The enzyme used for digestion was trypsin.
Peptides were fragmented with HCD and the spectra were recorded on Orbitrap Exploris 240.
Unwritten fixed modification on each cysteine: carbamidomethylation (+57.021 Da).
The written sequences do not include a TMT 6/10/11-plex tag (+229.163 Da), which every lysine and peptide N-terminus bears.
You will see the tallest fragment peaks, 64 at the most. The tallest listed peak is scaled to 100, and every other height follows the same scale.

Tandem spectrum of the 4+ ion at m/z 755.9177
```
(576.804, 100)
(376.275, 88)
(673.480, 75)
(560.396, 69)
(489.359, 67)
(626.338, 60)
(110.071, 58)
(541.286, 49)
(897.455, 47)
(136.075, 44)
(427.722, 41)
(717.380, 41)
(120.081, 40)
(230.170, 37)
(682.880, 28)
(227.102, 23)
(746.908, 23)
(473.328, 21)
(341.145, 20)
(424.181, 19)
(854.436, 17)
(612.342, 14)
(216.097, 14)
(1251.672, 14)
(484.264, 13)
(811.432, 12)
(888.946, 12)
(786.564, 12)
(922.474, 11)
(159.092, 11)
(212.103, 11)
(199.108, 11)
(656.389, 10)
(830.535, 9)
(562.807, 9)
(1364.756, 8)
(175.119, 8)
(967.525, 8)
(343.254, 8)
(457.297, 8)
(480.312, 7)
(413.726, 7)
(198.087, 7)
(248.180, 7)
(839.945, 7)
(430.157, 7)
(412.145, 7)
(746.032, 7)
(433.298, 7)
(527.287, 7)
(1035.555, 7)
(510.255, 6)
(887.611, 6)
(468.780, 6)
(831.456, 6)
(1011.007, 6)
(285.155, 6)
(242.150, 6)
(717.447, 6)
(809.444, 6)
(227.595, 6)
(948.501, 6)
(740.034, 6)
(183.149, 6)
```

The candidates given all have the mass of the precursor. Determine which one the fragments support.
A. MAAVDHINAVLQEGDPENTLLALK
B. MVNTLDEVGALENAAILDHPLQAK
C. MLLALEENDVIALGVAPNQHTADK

A, peptide MAAVDHINAVLQEGDPENTLLALK.

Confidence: 99%
Assigned peaks: {"376.275": "y1", "489.359": "y2", "560.396": "y3", "673.480": "y4", "786.564": "y5", "887.611": "y6", "717.380": "b5", "854.436": "b6", "427.722": "b6++", "967.525": "b7", "484.264": "b7++", "541.286": "b8++", "576.804": "b9++", "1251.672": "b10", "626.338": "b10++", "1364.756": "b11", "682.880": "b11++", "746.908": "b12++", "811.432": "b13++", "839.945": "b14++", "897.455": "b15++", "888.946": "b15-NH3++", "198.087": "internal NT-H2O", "199.108": "internal PE-CO", "216.097": "internal NT", "227.102": "internal PE", "242.150": "internal LQ", "285.155": "internal NAV", "341.145": "internal PEN", "430.157": "internal QEGD", "110.071": "immonium H", "230.170": "cleaved tag"}